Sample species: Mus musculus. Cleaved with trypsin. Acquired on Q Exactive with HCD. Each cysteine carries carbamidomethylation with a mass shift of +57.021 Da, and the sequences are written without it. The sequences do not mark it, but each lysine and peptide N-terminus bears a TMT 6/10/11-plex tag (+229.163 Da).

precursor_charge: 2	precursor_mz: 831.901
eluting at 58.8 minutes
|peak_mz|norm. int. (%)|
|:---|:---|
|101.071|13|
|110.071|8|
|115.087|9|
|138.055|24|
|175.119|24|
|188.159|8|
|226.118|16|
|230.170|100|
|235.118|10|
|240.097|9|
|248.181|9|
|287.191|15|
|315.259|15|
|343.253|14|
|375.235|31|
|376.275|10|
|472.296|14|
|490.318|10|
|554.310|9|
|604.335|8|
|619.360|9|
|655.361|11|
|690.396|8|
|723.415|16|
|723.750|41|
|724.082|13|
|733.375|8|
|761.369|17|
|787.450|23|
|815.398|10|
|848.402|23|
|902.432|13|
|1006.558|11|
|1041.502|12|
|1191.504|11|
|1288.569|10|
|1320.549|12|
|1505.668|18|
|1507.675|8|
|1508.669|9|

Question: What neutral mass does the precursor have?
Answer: With 1.00728 as the proton mass, (m/z − 1.00728) × 2 = 1661.787 Da.

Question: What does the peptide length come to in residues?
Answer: 12 residues.

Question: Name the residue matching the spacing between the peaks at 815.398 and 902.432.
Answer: Between the peaks lies a gap of 87.034, matching serine (S), for which the residue mass is 87.032.

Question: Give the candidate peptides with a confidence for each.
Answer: {"IECESPNNDLSR": "secure, 99%"}

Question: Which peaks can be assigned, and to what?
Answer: 175.119: y1+, 375.235: y3+, 815.398: y7+, 902.432: y8+, 1191.504: y10+, 1320.549: y11+, 343.253: b1+, 472.296: b2+, 761.369: b4+, 848.402: b5+, 1288.569: b9+, 315.259: a1+, 604.335: a3+, 733.375: a4+, 230.170: intact tag

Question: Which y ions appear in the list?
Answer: y1, y3, y7, y8, y10 and y11.

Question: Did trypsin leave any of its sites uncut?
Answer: Missed sites: 0.

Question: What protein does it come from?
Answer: Phospholipid-transporting ATPase VD (Atp10d, Q8K2X1), residues 243 to 254.

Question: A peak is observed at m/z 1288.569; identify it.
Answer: The peak at m/z 1288.569 is b9+: the first 9 residues (IECESPNND), charge 1+.